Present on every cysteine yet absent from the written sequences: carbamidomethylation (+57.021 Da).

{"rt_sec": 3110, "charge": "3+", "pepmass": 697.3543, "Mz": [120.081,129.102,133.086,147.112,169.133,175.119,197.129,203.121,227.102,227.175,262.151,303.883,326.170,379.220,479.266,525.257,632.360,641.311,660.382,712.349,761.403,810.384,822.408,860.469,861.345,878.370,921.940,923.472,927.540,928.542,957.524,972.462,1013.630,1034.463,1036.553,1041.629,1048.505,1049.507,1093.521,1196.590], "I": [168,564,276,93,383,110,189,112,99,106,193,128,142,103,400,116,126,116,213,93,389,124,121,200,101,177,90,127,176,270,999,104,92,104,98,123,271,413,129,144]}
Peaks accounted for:
- 147.112: y1
- 632.360: y6
- 761.403: y7
- 860.469: y8
- 957.524: y9
- 479.266: y9^2
- 878.370: b8
- 1034.463: b10
- 129.102: y1-H2O
- 861.345: b8-NH3
- 203.121: a2
- 326.170: int(PVE)
- 641.311: int(PVETVD)
- 120.081: imm(F)
Top candidate: VMAENEFGVGVPVETVDAVK (prob. 0.90)
Theoretical neutral mass: 2089.0402 Da
Precursor mass error: +0.4 ppm
Protein: Titin (TTN, Q8WZ42)
Organism: Homo sapiens
Neutral mass: 2089.041 Da
Order not fixed by the main ion series: V1-G8, V9-G10, T15-V19

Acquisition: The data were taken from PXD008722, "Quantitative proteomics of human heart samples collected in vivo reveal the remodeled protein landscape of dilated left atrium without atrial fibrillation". Species sampled: Homo sapiens. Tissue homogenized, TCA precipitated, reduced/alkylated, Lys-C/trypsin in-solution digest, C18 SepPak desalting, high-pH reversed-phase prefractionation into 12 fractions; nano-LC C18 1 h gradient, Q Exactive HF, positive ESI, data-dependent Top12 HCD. enzyme=trypsin. Method used for fragmentation: HCD.